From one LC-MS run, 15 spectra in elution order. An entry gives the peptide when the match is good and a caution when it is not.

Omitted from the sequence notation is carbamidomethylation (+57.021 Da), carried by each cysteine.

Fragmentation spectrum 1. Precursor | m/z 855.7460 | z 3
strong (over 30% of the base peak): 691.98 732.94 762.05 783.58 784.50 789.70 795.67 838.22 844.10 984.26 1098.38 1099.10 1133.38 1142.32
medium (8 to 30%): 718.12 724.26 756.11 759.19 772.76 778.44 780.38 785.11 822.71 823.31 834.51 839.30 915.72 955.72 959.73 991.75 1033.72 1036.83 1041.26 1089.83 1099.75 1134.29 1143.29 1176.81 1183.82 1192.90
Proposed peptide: VDGVEVHNAKTKPREEQYN(+0.98)STY (confidence 0.50) or VDGVEVHN(+0.98)AKTKPREEQYNSTY (confidence 0.20) or VDGVEVHNAKTKPREEQ(+0.98)YNSTY (confidence 0.15)
Same sequence; the site is what is uncertain.
Peak annotations (first sequence): 759.19 -> y12++ or y6-NH3+, 762.05 -> b20+++, 784.50 -> y20+++, 795.67 -> b21+++, 915.72 -> y15++, 959.73 -> b17++, 984.26 -> y16++, 1033.72 -> y17++, 1041.26 -> b18++, 1098.38 -> y18++ or b19++, 1142.32 -> b20++, 1183.82 -> b21-H2O++, 1192.90 -> b21++

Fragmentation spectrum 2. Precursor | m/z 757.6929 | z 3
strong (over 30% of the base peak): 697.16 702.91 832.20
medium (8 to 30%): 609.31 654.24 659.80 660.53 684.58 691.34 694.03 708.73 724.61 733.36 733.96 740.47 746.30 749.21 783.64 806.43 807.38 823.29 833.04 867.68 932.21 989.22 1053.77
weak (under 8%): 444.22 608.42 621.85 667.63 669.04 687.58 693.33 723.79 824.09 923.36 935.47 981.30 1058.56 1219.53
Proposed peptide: RNKYEDEINKRTN(+0.98)AENEF (confidence 0.85) or RNKYEDEIN(+0.98)KRTNAENEF (confidence 0.10)
Same sequence; the site is what is uncertain.
Peak annotations (first sequence): 609.31 -> y5+, 621.85 -> b15+++, 659.80 -> b16+++ or y11-H2O++, 669.04 -> y11++, 691.34 -> b5+, 702.91 -> b17+++, 723.79 -> b11++, 733.36 -> y12++, 806.43 -> b6+, 807.38 -> b6+ iso1, 823.29 -> b13-H2O++ or b13-NH3++, 832.20 -> b13++, 867.68 -> b14++, 932.21 -> b15++, 935.47 -> b7+, 981.30 -> y8+, 989.22 -> b16++, 1053.77 -> b17++

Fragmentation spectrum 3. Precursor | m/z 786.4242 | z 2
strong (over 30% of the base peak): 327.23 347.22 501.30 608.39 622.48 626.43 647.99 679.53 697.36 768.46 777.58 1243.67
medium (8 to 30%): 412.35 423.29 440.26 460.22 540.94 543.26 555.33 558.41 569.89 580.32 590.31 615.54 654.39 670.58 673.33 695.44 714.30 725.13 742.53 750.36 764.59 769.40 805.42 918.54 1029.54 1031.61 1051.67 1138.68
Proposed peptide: TLNPDLIRKQDATS (confidence 0.99)
Peak annotations: 460.22 -> y8++, 590.31 -> b10++, 622.48 -> y11++, 647.99 -> b11++, 654.39 -> b6+, 679.53 -> y12++, 750.36 -> b7-NH3+, 777.58 -> precursor-H2O++, 805.42 -> y7+, 918.54 -> y8+, 1031.61 -> y9+, 1051.67 -> b9+, 1243.67 -> y11+

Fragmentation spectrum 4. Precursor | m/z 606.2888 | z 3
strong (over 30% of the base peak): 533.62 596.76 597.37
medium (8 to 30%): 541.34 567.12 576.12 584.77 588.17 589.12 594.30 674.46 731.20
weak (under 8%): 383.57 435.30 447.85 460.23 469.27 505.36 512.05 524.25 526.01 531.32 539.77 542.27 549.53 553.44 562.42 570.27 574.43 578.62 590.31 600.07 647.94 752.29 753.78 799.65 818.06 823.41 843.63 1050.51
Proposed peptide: MSHLGRPDGVPM(+15.99)PDKY as its M+1 isotope (confidence 0.90)
Peak annotations: 447.85 -> b8++, 469.27 -> b4+, 533.62 -> y14+++, 574.43 -> b11++, 647.94 -> b12++, 674.46 -> y12++, 731.20 -> y13++, 753.78 -> b14++, 799.65 -> y14++, 818.06 -> b15++, 1050.51 -> b10+

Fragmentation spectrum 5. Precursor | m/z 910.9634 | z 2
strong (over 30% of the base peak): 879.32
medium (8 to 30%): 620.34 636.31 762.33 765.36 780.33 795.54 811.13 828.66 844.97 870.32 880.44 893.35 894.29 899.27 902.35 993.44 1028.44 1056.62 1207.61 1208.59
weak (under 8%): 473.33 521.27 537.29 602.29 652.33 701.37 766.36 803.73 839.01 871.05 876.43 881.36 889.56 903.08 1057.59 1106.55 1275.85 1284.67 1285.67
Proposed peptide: TVGNNKTLLDIDNTRM(+15.99) (confidence 0.99)
Peak annotations: 537.29 -> y4+, 652.33 -> y5+, 765.36 -> y6+, 766.36 -> y6+ iso1, 811.13 -> y14++, 828.66 -> b15++ or b8+, 880.44 -> y7+, 881.36 -> y7+ iso1, 993.44 -> y8+, 1056.62 -> b10+, 1057.59 -> b10+ iso1, 1106.55 -> y9+, 1207.61 -> y10+, 1208.59 -> y10+ iso1, 1284.67 -> b12+, 1285.67 -> b12+ iso1

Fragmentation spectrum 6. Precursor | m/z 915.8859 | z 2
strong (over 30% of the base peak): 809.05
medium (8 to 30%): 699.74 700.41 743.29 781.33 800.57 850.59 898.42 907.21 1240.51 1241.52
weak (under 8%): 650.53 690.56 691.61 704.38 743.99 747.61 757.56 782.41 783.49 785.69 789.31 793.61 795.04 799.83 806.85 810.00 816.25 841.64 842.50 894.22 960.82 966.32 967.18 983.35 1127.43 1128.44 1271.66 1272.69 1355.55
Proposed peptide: NDESNEHSDVIDSQEL (confidence 0.90)
Peak annotations: 704.38 -> y6+, 809.05 -> b7-NH3+, 810.00 -> b7-NH3+ iso1, 907.21 -> precursor-H2O++, 1127.43 -> b10+, 1128.44 -> b10+ iso1, 1240.51 -> b11+, 1241.52 -> b11+ iso1, 1271.66 -> y11+, 1272.69 -> y11+ iso1, 1355.55 -> b12+

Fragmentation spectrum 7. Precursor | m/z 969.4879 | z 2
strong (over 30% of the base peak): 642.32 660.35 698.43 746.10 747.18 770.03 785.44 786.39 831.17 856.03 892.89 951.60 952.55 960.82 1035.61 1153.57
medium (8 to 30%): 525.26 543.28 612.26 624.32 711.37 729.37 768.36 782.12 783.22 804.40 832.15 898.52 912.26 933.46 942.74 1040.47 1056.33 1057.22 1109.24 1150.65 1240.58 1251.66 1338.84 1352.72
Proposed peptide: NLGDSVTTDHISPAGNIAR (confidence 0.99)
Peak annotations: 698.43 -> y7+, 768.36 -> y8-NH3+, 770.03 -> y15++, 785.44 -> y8+, 786.39 -> y8+ iso1, 856.03 -> y17++, 898.52 -> y9+, 960.82 -> precursor-H2O++, 1035.61 -> y10+, 1040.47 -> b10+, 1150.65 -> y11+, 1153.57 -> b11+, 1240.58 -> b12+, 1251.66 -> y12+, 1352.72 -> y13+

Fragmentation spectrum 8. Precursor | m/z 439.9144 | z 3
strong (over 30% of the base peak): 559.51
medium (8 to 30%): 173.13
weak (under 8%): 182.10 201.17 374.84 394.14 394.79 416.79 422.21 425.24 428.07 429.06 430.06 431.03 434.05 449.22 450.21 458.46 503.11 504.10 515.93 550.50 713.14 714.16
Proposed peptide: SISDGKDLEKLL (confidence 0.90)
Peak annotations: 173.13 -> a2+, 201.17 -> b2+, 434.05 -> precursor-H2O+++, 458.46 -> y8++, 515.93 -> y9++, 559.51 -> y10++

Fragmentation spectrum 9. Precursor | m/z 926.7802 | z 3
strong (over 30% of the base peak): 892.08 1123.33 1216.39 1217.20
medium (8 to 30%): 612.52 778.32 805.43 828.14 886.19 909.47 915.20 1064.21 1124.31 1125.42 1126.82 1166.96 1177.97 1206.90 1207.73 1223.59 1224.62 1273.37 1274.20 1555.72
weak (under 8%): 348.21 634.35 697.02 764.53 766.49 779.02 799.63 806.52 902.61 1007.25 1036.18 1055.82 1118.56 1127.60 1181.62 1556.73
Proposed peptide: GGPGGVGGLGGPGGFGPGGYPGGIHEVSVNQS (confidence 0.90)
Peak annotations: 348.21 -> y3+, 612.52 -> y12++, 634.35 -> b9-H2O+, 697.02 -> b19++, 766.49 -> b11+, 778.32 -> b20++, 799.63 -> y16++, 828.14 -> y17++, 902.61 -> b13-H2O+, 1007.25 -> y21++, 1064.21 -> y23++, 1123.33 -> b27++, 1126.82 -> y11+, 1166.96 -> b28++, 1177.97 -> y26++, 1181.62 -> b16+, 1216.39 -> b29++, 1223.59 -> y12+, 1224.62 -> y12+ iso1, 1273.37 -> b30++, 1555.72 -> b20+, 1556.73 -> b20+ iso1

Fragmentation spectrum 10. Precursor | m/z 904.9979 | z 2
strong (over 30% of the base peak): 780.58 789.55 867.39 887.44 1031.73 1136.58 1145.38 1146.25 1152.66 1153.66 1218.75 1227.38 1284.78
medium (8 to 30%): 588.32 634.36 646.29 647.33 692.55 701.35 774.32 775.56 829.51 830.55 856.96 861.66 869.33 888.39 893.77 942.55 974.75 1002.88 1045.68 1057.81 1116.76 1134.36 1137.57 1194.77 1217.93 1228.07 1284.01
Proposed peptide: TIENAQPILQIDNARL (confidence 0.80)
Peak annotations: 588.32 -> y5+, 701.35 -> y6+, 829.51 -> y7+, 867.39 -> b8+, 942.55 -> y8+, 1152.66 -> y10+, 1153.66 -> y10+ iso1

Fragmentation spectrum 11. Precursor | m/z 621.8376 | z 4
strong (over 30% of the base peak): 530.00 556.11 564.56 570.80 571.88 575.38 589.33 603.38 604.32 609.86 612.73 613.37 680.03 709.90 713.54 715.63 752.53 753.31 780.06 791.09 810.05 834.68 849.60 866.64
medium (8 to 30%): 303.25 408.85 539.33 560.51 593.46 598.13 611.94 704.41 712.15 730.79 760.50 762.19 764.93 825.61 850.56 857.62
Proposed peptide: LDKVRALEEANADLEVKIRDW as its M+1 isotope (confidence 0.99)
Peak annotations: 408.85 -> y6++, 589.33 -> y4+, 680.03 -> y11++, 709.90 -> y18+++, 713.54 -> b13++, 715.63 -> y12++, 752.53 -> y19+++, 780.06 -> y13++, 791.09 -> y20+++, 825.61 -> b15-H2O++, 834.68 -> b15++

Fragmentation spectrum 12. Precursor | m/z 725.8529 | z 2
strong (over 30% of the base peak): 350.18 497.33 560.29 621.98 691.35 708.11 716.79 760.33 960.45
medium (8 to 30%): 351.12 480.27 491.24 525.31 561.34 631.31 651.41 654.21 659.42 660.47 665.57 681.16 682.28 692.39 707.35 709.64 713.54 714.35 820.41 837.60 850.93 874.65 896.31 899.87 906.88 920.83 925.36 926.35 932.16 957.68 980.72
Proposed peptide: LEM(+15.99)QIESLTEEL (confidence 0.55)
Peak annotations: 491.24 -> y4+, 631.31 -> b5+, 691.35 -> y6+, 692.39 -> y6+ iso1, 716.79 -> precursor-H2O++, 760.33 -> b6+, 820.41 -> y7+, 960.45 -> b8+

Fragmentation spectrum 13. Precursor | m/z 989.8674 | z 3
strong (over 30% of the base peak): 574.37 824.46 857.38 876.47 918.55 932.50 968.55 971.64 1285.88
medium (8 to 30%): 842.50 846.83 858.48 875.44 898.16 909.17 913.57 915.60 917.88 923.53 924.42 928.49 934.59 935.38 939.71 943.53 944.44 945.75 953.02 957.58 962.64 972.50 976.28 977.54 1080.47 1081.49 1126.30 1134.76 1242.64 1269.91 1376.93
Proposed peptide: TIVDTGIGM(+15.99)TKADLINNLGTIAKSGTKAF as its M+1 isotope (confidence 0.30) or TLVDTGIGM(+15.99)TKADLINNLGTIAKSGTKAF as its M+1 isotope (confidence 0.30)
These differ only by I and L, which have the same mass.
Peak annotations (first sequence): 824.46 -> y16++, 876.47 -> a9+, 917.88 -> y18++, 918.55 -> y27+++, 944.44 -> b18++, 977.54 -> a10+, 1080.47 -> y11+, 1081.49 -> y11+ iso1, 1269.91 -> y25++, 1376.93 -> y27++

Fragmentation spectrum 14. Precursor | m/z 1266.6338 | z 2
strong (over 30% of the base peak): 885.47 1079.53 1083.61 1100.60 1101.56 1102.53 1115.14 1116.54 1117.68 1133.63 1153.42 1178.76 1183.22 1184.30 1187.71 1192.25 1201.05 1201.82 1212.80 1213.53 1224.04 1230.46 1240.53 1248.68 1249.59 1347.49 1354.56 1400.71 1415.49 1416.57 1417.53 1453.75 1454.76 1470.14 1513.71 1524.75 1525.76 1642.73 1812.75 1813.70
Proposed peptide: DIARQVADEGDALVAGGVSQTPSYL (confidence 0.60)
Peak annotations: 1079.53 -> y11+, 1178.76 -> y12+, 1354.56 -> b13+, 1453.75 -> b14+, 1454.76 -> b14+ iso1, 1524.75 -> b15+, 1525.76 -> b15+ iso1

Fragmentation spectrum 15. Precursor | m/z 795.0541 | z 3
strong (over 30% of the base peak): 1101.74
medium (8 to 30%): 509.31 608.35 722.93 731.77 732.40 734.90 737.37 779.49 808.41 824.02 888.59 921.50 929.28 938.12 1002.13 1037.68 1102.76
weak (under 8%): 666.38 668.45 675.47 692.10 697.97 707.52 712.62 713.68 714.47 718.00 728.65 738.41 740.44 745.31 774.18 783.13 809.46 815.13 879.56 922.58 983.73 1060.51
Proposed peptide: SMDNSRN(+0.98)LDLDSIIAEVKAQY (confidence 0.45) or SMDN(+0.98)SRNLDLDSIIAEVKAQY (confidence 0.45)
Same sequence; the site is what is uncertain.
Peak annotations (first sequence): 509.31 -> y4+, 608.35 -> y5+, 722.93 -> b13-H2O++, 731.77 -> b13++, 734.90 -> b20+++, 737.37 -> y6+, 738.41 -> y6+ iso1, 779.49 -> b14-H2O++, 808.41 -> y7+, 809.46 -> y7+ iso1, 824.02 -> b15++, 888.59 -> b16++, 921.50 -> y8+, 922.58 -> y8+ iso1, 938.12 -> b17++, 1002.13 -> b18++, 1037.68 -> b19++, 1101.74 -> b20++

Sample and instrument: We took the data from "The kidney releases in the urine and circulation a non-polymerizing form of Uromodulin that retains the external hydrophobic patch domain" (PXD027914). The sample derives from Homo sapiens. Conditions of this sample: method: Orbitrap Fusion Lumos, chymotrypsin digest, CID. Digestion was done with chymotrypsin. Fragmentation = CID. Low-resolution MS/MS; allow 0.5 m/z on fragment masses.